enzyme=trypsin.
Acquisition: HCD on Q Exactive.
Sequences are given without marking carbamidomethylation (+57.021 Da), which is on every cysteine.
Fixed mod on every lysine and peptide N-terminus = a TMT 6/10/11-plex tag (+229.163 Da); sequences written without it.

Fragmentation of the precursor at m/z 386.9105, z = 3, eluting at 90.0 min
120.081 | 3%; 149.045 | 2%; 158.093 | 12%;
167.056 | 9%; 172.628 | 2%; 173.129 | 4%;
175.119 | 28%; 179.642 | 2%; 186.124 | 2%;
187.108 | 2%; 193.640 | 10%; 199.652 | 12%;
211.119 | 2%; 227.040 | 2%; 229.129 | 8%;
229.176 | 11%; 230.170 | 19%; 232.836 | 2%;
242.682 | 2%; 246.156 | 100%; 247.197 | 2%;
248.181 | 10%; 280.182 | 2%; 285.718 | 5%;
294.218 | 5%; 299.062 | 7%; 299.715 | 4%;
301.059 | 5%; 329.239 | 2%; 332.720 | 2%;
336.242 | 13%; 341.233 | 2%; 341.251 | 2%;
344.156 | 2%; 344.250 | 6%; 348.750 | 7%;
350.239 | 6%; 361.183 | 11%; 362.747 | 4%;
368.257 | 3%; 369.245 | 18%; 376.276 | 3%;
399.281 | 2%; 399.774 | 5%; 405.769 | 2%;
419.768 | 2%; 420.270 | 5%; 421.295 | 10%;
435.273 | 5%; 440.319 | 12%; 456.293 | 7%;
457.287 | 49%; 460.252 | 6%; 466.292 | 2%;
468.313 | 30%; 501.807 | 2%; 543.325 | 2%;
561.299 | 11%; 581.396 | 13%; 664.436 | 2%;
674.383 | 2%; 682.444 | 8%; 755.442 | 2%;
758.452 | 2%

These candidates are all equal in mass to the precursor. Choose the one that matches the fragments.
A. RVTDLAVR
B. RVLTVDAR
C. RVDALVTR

B fits best.

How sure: 0.99
Marked peaks:
175.119,y1
246.156,y2
361.183,y3
460.252,y4
561.299,y5
674.383,y6
193.640,b1²⁺
299.715,b3²⁺
350.239,b4²⁺
399.774,b5²⁺
457.287,b6²⁺
158.093,y1-NH3
229.129,y2-NH3
344.156,y3-NH3
755.442,y7-H2O
468.313,b2-NH3
581.396,b3-NH3
682.444,b4-NH3
341.233,b4-H2O²⁺
230.170,tag ion